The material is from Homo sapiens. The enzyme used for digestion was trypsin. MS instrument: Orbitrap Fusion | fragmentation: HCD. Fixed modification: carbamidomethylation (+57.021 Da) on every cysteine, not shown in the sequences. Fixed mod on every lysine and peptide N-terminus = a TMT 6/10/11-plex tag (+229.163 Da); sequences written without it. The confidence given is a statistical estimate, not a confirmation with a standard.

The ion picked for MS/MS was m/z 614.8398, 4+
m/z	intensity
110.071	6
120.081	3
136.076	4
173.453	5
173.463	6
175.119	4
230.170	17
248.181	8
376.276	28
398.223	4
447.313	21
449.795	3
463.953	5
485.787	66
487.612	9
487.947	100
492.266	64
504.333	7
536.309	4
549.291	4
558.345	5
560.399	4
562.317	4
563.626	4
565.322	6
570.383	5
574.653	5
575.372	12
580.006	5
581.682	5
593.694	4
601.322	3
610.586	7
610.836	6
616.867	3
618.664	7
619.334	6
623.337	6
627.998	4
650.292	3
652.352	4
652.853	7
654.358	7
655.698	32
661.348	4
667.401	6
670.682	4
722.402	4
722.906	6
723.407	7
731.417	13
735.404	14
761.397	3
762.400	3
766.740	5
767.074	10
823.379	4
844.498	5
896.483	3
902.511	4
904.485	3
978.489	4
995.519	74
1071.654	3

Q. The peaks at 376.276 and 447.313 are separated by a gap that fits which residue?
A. Spacing 71.037 -> alanine (A), residue mass 71.037.

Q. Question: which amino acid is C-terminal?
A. Lysine, i.e. K.

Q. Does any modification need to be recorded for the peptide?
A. No modifications to list.

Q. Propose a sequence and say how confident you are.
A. FDFRPKPDPYCQAK 99%

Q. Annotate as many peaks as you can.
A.
b(8)³⁺ 487.947
y(6) 995.519
b(2) 492.266
y(12)³⁺ 655.698
y(1) 376.276
y(2) 447.313
cleaved tag 230.170
y(4) 735.404
b(8)²⁺ 731.417
y(3) 575.372
b(8)-NH3²⁺ isotope 723.407
p-NH3⁴⁺ 610.586
int PKPD 667.401
p-NH3⁴⁺ isotope 610.836
b(8)-NH3²⁺ 722.906
y(3)-NH3 558.345
b(10)³⁺ 574.653
b(11)³⁺ 627.998
Y immonium 136.076
b(12)³⁺ 670.682
y(6)-NH3 978.489
b(4)²⁺ 398.223
F immonium 120.081
b(6)-NH3²⁺ 616.867

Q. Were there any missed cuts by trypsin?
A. Missed cleavages: none.

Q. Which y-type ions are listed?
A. y1, y2, y3, y4, y6 and y12.

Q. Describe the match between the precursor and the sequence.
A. Computed m/z 614.8395, giving +0.4 ppm error.